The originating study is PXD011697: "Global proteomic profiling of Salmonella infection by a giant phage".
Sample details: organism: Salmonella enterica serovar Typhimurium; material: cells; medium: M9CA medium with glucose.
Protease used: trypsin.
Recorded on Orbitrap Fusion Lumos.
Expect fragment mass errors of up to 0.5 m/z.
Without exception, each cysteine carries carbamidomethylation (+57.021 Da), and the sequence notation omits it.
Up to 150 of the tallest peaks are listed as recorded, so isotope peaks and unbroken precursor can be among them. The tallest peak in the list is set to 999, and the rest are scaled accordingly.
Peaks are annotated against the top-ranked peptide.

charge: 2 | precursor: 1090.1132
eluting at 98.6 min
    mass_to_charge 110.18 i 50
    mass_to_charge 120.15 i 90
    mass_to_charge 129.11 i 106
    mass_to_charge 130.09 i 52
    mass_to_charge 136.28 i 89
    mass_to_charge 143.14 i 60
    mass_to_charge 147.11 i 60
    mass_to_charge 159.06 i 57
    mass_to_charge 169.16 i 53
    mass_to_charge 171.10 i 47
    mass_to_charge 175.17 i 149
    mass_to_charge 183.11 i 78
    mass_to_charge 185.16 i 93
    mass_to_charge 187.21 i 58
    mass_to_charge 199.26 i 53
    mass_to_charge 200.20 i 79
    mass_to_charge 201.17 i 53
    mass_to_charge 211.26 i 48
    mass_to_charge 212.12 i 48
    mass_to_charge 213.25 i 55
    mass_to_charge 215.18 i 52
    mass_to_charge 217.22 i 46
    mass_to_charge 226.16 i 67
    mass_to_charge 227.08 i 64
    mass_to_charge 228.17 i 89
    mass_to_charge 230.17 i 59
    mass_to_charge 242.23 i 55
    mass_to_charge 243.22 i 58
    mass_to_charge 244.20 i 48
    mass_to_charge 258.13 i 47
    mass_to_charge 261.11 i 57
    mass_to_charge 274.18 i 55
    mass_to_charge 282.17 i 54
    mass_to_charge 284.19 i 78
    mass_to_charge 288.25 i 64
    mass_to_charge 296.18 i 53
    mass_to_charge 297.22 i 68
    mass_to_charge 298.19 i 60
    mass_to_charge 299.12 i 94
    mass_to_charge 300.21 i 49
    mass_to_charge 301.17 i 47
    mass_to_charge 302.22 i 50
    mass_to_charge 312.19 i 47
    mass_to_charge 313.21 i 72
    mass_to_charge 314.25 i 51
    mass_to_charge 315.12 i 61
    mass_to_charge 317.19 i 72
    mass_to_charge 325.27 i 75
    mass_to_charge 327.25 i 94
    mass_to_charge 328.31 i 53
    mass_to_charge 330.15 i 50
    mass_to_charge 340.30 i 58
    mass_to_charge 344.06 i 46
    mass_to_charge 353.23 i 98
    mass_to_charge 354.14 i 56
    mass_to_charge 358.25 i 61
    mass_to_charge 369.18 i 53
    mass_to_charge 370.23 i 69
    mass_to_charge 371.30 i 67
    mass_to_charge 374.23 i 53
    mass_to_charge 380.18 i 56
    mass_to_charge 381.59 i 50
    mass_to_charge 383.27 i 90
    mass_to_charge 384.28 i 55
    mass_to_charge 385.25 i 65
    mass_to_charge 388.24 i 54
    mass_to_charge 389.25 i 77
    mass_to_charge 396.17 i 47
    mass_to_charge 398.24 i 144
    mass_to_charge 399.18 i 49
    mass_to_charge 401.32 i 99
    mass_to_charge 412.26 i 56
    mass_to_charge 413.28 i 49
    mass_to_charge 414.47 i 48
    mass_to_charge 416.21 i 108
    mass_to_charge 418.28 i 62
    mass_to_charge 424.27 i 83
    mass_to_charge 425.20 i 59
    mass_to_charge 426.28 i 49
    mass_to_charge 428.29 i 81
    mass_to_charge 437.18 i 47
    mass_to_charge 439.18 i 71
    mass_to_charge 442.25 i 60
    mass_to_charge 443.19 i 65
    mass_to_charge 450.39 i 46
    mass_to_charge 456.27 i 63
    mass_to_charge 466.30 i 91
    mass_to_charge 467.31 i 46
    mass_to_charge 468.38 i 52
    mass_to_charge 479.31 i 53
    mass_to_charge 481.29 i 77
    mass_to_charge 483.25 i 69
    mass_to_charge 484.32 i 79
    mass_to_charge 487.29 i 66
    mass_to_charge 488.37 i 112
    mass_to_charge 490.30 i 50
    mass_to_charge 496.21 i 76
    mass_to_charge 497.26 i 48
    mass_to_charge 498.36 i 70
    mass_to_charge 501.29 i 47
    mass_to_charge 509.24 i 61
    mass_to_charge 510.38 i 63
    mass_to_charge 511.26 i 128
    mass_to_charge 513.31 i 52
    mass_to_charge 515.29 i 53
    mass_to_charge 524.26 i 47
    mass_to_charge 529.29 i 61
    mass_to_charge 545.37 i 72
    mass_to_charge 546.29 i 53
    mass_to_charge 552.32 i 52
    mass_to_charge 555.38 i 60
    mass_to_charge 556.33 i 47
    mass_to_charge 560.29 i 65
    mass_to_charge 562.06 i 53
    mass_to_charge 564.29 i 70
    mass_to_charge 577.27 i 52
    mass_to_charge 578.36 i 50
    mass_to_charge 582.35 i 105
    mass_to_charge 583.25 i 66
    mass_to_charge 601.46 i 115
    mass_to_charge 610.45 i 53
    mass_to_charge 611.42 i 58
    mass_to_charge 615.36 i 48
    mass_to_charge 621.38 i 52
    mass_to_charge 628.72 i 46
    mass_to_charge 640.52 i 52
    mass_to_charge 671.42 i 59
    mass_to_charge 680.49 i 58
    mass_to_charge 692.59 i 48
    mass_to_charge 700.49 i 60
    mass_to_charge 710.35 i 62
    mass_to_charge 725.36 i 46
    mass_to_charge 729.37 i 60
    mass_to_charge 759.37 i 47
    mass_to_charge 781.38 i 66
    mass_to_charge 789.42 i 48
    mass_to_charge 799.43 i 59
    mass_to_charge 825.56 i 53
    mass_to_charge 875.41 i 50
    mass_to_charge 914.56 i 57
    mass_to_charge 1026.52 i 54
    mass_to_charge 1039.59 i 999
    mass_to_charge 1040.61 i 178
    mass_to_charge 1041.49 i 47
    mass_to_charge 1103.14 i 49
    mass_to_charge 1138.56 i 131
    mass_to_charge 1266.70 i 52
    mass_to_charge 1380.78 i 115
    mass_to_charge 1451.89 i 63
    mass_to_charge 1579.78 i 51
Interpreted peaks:
175.17 y1 +R
288.25 y2 +L
401.32 y3 +L
488.37 y4 +S
601.46 y5 +L
1039.59 y9
1138.56 y10 +V
1266.70 y11 +Q
1380.78 y12 +N
1451.89 y13 +A
129.11 b2 +AG
230.17 b3 +T
317.19 b4 +S
416.21 b5 +V
529.29 b6 +L
799.43 b9 +AQA
383.27 y3-H2O
212.12 b3-H2O
299.12 b4-H2O
398.24 b5-H2O
511.26 b6-H2O
582.35 b7-H2O
710.35 b8-H2O
388.24 a5
501.29 a6
399.18 b5-H2O iso1
1040.61 y9 iso1
Interpretation: AGTSVLAQANQVPQNVLSLLR
How sure: secure
Molecular formula: C94H163N29O30
Calculated mass: 2178.2121 Da
Bond coverage: 15 of 20
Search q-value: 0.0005
Observed mass: 2178.212 Da
Cleavage: one end was not made by the enzyme